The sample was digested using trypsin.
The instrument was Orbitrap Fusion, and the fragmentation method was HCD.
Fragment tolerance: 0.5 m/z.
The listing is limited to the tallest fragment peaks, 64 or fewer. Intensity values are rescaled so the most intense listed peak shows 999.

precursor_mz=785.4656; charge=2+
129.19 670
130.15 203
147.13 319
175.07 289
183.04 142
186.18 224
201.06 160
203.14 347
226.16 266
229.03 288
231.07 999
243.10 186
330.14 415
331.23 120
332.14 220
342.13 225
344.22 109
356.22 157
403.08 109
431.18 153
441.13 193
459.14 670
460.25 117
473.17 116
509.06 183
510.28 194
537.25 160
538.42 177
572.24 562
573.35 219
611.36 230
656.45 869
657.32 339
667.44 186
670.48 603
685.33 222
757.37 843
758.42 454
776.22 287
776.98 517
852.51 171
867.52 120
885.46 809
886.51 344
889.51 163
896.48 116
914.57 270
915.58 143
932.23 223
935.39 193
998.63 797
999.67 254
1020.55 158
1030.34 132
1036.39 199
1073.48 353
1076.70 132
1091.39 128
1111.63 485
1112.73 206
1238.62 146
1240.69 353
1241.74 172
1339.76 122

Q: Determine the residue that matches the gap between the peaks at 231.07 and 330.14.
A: The distance between the peaks is 99.07, which fits the residue mass of valine (V), 99.07.

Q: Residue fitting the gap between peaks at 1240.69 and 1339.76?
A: It works out to 99.07, which fits valine (V) (residue mass 99.07).

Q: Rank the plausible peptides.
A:
#1 TEVELLKTPNLGKK: 99%

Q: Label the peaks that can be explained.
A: [(147.13, "y(1)+"), (332.14, "y(3)+"), (656.45, "y(6)+"), (757.37, "y(7)+"), (885.46, "y(8)+"), (998.63, "y(9)+"), (1111.63, "y(10)+"), (1240.69, "y(11)+"), (1339.76, "y(12)+"), (670.48, "y(12)++"), (231.07, "b(2)+"), (330.14, "b(3)+"), (459.14, "b(4)+"), (572.24, "b(5)+"), (685.33, "b(6)+"), (914.57, "b(8)+"), (1238.62, "b(11)+"), (867.52, "y(8)-H2O+"), (441.13, "b(4)-H2O+"), (667.44, "b(6)-H2O+"), (896.48, "b(8)-H2O+"), (203.14, "a(2)+"), (431.18, "a(4)+"), (460.25, "b(4)+ iso1"), (573.35, "b(5)+ iso1"), (657.32, "y(6)+ iso1"), (758.42, "y(7)+ iso1"), (886.51, "y(8)+ iso1"), (915.58, "b(8)+ iso1"), (999.67, "y(9)+ iso1"), (1112.73, "y(10)+ iso1"), (1241.74, "y(11)+ iso1")]

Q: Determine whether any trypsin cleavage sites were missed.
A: The number of missed sites is 2: after K7 and K13.

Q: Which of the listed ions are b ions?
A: b2, b3, b4, b5, b6, b8 and b11.

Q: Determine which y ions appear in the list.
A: y1, y3, y6, y7, y8, y9, y10, y11 and y12.